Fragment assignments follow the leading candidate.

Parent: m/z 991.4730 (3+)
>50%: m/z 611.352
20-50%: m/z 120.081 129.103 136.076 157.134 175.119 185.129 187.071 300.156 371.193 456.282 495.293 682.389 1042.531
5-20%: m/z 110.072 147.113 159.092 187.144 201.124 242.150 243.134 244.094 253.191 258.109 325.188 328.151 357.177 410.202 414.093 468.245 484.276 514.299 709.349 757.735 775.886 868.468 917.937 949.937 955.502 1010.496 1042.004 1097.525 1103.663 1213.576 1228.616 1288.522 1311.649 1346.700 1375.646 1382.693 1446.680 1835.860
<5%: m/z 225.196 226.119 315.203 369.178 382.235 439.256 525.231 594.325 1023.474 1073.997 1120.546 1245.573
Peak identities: 175.12 = y1 | 514.30 = y4 | 611.35 = y5 | 682.39 = y6 | 868.47 = y7 | 955.50 = y8 | 1042.53 = y9 | 1228.62 = y10 | 1375.65 = y11 | 1446.68 = y12 | 949.94 = y16^2+ | 1023.47 = y17^2+ | 1074.00 = y18^2+ | 185.13 = b2 | 371.19 = b4 | 484.28 = b5 | 594.33 = y5-NH3 | 1311.65 = y11-CH4SO | 1382.69 = y12-CH4SO | 917.94 = y16-CH4SO^2+ | 1042.00 = y18-CH4SO^2+ | 709.35 = b8-H2O | 157.13 = a2 | 456.28 = a5 | 187.07 = int. EG | 201.12 = int. VT | 243.13 = int. LE | 244.09 = int. GEG | 300.16 = int. LEG | 357.18 = int. EGLG | 110.07 = immonium H | 120.08 = immonium F | 159.09 = immonium W
Matches:
1) ALEGLGEGVTFPAM[Oxidation]HAM[Oxidation]WSSWAPPLER, very strong
Mods: oxidation on M14 and oxidation on M17
Monoisotopic mass: 2971.3997 Da
Mass error: -0.8 ppm
Measured neutral mass: 2971.397 Da
Residues whose order the peaks leave open: A1-L2, E3-G4, G6-V9, P12-H15, P24-E26

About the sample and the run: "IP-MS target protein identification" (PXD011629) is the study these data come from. Monoclonal antibodies were used to immunoprecipitate their target proteins from cell culture extracts, maize or zebrafish tissue lysates. The specific bands, identified by comparison with a negative antibody control on SDS-PAGE and Western blot, were excised and analysed by LC-MS/MS to identify the antigen. Conditions of this sample: material: SDS-PAGE gel band of immunoprecipitate; treatment: immunoprecipitation with monoclonal antibody; extract: antibody pull-down, in-gel digest. Protein cleavage by trypsin. Ion dissociation was performed by HCD.